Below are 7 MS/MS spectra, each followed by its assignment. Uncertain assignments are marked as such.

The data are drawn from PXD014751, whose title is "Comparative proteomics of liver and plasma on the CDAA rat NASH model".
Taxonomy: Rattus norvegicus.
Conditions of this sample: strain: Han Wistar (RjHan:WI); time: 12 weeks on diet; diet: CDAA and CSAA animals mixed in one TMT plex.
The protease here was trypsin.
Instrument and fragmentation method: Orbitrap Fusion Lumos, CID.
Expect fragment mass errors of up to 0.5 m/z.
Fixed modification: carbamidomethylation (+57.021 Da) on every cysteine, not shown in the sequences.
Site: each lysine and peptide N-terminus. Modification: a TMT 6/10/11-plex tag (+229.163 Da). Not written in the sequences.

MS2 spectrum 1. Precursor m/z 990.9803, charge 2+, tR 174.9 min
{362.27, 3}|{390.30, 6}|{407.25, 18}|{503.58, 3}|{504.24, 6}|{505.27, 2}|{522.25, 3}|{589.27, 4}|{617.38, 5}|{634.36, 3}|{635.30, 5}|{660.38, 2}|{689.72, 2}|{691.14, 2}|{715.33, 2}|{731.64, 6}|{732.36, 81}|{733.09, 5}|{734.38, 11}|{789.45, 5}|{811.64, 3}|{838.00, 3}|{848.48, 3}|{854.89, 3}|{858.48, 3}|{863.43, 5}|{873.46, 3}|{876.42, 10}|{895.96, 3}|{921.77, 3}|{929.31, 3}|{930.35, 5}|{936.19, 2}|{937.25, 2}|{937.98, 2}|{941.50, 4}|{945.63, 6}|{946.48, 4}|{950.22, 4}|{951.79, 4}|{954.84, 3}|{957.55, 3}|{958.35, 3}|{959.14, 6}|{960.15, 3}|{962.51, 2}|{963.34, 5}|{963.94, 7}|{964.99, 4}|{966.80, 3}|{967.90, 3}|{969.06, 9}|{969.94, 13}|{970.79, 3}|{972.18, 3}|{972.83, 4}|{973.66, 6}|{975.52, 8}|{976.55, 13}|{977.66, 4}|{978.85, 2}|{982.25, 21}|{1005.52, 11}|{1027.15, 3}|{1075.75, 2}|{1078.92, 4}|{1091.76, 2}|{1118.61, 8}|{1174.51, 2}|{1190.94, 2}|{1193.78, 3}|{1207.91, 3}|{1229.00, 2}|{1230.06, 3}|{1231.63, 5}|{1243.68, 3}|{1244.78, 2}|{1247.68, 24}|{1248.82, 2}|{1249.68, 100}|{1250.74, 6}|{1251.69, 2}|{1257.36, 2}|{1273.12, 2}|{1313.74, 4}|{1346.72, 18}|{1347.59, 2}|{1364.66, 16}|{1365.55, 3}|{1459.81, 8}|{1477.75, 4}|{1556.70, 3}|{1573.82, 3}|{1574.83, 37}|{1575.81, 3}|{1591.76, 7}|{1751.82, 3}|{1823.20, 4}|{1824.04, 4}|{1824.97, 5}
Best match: CNLDGSELEVIDTMR
How sure: almost certain, 99%
Competing matches: n/a
PTMs: only the fixed ones
Fragment assignments:
1249.68,y11
732.36,b4
1574.83,b12
1247.68,b9
982.25,precursor-H2O++
407.25,y3
1346.72,b10
1364.66,y12
976.55,y8
734.38,y6
1005.52,b7
876.42,b6
1459.81,b11
1118.61,b8
1591.76,y14
1250.74,y11 M+1
1231.63,y11-H2O
635.30,y5
789.45,b5
863.43,y7
1477.75,y13
977.66,y8 M+1
1556.70,b12-H2O
522.25,y4
362.27,a1
848.48,a6
1575.81,b12 M+1
1365.55,y12 M+1
858.48,b6-H2O
1573.82,y14-H2O
715.33,b4-NH3
1248.82,b9 M+1

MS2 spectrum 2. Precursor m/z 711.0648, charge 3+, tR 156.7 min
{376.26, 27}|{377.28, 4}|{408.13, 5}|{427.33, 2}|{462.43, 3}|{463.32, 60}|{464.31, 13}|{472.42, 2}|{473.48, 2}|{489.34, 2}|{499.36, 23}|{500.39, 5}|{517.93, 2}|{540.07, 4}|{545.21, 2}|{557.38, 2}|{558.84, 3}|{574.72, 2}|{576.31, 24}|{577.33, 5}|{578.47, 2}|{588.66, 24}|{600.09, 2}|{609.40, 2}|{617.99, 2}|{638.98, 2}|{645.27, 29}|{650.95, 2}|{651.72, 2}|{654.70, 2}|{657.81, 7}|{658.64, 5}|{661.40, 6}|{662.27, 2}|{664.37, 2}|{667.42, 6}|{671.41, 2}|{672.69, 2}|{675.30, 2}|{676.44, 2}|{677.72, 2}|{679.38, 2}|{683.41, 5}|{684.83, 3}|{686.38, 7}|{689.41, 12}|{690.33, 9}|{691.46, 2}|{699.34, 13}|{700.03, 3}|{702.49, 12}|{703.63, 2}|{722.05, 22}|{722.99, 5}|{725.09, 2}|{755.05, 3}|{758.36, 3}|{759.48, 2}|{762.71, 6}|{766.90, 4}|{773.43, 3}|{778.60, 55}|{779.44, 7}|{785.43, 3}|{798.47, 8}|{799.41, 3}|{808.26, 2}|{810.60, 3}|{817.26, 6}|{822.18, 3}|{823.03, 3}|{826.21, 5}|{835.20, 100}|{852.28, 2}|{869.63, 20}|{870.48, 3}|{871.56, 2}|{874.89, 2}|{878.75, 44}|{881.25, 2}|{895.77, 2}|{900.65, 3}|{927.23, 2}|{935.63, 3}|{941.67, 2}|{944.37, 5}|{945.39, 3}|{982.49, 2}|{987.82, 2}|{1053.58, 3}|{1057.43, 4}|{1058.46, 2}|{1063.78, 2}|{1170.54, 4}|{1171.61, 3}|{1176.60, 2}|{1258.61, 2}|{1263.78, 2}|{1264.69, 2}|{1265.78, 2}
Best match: VGIPSDPSANM[Oxidation]GALISK
How sure: almost certain, 99%
Competing matches: n/a
PTMs: oxidation on M11
Fragment assignments:
835.20,b15++
463.32,y2
778.60,b14++
878.75,b16++
376.26,y1
576.31,y3
499.36,b3
722.05,b13++
869.63,b16-H2O++
464.31,y2 M+1
689.41,y4
798.47,b6
667.42,y11++
577.33,y3 M+1
683.41,b5
500.39,b3 M+1
377.28,y1 M+1
1053.58,b9
671.41,y4-H2O
982.49,b8

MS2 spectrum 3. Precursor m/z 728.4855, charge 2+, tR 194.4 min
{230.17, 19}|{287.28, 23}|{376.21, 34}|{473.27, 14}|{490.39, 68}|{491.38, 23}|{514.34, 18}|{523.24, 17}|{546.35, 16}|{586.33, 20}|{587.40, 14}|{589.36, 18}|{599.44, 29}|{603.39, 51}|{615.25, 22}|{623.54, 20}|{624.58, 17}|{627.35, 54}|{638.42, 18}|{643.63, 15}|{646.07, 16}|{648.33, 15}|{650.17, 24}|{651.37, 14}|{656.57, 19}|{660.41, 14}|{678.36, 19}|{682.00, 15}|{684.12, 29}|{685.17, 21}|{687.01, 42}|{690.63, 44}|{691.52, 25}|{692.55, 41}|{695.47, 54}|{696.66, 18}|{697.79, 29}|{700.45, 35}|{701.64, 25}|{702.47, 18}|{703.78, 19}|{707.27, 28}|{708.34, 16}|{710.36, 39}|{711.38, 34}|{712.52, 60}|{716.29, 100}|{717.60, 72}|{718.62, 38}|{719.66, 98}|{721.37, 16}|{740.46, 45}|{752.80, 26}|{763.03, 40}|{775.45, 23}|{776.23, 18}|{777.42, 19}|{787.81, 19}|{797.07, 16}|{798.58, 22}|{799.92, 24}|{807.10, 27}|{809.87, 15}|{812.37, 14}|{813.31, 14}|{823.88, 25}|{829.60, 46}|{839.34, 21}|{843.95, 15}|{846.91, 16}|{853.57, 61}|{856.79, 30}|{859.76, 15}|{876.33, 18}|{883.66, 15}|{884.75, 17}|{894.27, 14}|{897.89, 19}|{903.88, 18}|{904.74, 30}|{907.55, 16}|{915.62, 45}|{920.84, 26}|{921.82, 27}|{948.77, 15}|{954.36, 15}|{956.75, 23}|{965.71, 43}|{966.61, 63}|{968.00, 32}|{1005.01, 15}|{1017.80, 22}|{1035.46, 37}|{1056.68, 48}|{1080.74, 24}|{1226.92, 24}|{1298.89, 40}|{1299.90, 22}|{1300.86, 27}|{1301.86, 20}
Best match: GLGGLILINK
How sure: almost certain, 99%
Competing matches: n/a
PTMs: only the fixed ones
Fragment assignments:
719.66,precursor-H2O++
490.39,y2
966.61,b8
853.57,b7
627.35,b5
603.39,y3
1056.68,y8
829.60,y5
740.46,b6
376.21,y1
1080.74,b9
491.38,y2 M+1
287.28,b1
586.33,y3-NH3
514.34,b4
473.27,y2-NH3

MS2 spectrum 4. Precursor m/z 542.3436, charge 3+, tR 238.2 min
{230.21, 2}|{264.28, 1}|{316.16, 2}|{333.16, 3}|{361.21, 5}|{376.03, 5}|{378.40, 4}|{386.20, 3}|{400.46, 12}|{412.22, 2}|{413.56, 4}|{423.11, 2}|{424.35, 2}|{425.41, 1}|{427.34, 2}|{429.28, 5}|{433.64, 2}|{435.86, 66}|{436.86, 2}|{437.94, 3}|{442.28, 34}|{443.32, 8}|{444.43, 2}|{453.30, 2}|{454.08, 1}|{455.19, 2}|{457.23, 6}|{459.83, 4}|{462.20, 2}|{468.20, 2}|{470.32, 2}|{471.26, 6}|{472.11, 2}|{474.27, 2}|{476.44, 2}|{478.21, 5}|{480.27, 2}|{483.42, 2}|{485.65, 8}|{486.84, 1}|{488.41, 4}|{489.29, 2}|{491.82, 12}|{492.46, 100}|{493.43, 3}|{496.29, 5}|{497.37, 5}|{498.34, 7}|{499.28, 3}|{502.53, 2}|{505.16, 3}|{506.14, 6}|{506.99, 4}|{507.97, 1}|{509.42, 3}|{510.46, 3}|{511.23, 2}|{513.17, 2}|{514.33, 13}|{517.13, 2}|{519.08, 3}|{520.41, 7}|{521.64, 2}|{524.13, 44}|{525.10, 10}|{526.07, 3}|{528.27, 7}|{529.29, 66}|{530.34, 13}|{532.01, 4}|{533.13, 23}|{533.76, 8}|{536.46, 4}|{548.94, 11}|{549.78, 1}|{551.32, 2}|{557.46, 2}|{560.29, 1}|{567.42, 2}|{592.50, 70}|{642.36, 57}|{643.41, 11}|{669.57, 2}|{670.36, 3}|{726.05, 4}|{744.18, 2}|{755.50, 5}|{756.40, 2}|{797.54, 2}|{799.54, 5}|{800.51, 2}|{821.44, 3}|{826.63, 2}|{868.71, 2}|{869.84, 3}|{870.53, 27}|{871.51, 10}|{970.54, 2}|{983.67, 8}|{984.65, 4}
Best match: TLLLEALISPGLR
How sure: almost certain, 99%
Competing matches: n/a
PTMs: only the fixed ones
Fragment assignments:
492.46,b7++
592.50,b9++
435.86,b6++
529.29,y5
642.36,y6
442.28,y4
870.53,b6
530.34,y5 M+1
400.46,b5++
548.94,b8++
643.41,y6 M+1
871.51,b6 M+1
983.67,b7
443.32,y4 M+1
755.50,y7
799.54,b5
984.65,b7 M+1
378.40,y7++
557.46,b3
756.40,y7 M+1
800.51,b5 M+1

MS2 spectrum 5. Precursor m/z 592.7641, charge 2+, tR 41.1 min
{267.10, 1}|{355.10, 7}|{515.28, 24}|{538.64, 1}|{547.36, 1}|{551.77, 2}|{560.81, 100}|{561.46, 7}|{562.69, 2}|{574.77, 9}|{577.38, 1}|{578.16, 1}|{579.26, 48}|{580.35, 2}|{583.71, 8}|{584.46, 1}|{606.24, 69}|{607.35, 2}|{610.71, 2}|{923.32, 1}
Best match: SM[Oxidation]DPSCSR
How sure: highly likely, 90%
Competing matches: n/a
PTMs: oxidation on M2
Fragment assignments:
606.24,y5
579.26,b3
583.71,precursor-H2O++
561.46,b3-H2O
607.35,y5 M+1
580.35,b3 M+1
923.32,b6

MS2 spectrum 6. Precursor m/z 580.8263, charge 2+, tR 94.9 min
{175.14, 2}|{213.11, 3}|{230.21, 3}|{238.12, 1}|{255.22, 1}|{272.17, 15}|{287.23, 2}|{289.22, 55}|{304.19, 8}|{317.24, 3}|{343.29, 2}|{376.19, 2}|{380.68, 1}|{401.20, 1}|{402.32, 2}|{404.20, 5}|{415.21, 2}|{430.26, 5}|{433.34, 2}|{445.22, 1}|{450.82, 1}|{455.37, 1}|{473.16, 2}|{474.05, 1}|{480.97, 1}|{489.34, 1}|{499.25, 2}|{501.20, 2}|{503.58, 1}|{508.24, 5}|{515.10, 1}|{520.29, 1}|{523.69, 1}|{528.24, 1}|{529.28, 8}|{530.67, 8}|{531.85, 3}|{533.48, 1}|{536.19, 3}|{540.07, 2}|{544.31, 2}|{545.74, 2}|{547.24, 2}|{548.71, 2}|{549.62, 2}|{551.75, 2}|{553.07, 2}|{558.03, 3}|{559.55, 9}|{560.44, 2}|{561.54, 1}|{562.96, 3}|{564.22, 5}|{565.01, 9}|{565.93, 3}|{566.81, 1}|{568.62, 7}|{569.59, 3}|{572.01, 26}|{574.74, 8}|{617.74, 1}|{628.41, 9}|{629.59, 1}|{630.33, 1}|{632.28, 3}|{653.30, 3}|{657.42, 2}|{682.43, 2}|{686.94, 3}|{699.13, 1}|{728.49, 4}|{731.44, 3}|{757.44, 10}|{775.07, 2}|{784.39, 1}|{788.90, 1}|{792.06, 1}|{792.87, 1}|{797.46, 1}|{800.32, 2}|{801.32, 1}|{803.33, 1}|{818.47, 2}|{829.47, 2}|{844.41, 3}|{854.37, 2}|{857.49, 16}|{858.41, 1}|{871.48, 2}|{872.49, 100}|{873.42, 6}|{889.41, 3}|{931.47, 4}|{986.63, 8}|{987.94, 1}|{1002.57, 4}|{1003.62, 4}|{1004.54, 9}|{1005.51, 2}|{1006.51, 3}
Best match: SIVVEDNR
How sure: almost certain, 99%
Competing matches: n/a
PTMs: only the fixed ones
Fragment assignments:
872.49,b6
289.22,a1 or y2
572.01,precursor-H2O++
272.17,y2-NH3
757.44,b5
628.41,b4
986.63,b7
529.28,b3
873.42,b6 M+1
404.20,y3
430.26,b2
844.41,y7
731.44,y6
632.28,y5
317.24,b1
175.14,y1
402.32,a2
629.59,b4 M+1

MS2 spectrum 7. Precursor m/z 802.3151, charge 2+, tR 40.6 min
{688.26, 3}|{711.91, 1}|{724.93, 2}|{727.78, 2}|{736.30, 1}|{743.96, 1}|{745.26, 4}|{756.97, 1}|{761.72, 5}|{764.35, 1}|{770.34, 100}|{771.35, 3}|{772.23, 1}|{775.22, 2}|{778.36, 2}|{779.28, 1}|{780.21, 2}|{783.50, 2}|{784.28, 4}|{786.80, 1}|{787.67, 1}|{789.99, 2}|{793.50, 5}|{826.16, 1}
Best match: CCM[Oxidation]ENSQGCGR
How sure: about even, 60%
Competing matches: anything else - about even, 40%
Fragment assignments:
778.36,y7